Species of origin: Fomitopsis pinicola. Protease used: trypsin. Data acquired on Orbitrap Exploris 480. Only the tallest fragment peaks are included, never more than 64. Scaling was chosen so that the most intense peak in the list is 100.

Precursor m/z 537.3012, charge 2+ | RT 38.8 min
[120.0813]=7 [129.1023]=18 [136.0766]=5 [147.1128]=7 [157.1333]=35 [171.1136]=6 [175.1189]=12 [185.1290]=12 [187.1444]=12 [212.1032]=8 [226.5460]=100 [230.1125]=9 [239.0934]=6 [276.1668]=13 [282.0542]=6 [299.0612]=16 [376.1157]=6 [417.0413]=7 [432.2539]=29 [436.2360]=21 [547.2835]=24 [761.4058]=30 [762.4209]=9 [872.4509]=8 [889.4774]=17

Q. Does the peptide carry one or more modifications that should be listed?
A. No, there is none to report.

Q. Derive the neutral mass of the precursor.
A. 1072.588 Da, obtained as 2 × (m/z − 1.00728).

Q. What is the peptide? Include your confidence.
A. AIQTIDGLSR
Conf.: very strong

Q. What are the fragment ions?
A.
| m/z | ion |
|---|---|
| 157.1333 | a2 |
| 171.1136 | GL internal |
| 175.1189 | y1 |
| 185.1290 | b2 |
| 212.1032 | QT-H2O internal |
| 230.1125 | QT internal |
| 432.2539 | y4 |
| 436.2360 | y8-H2O++ |
| 547.2835 | y5 |
| 761.4058 | y7 |
| 872.4509 | y8-NH3 |
| 889.4774 | y8 |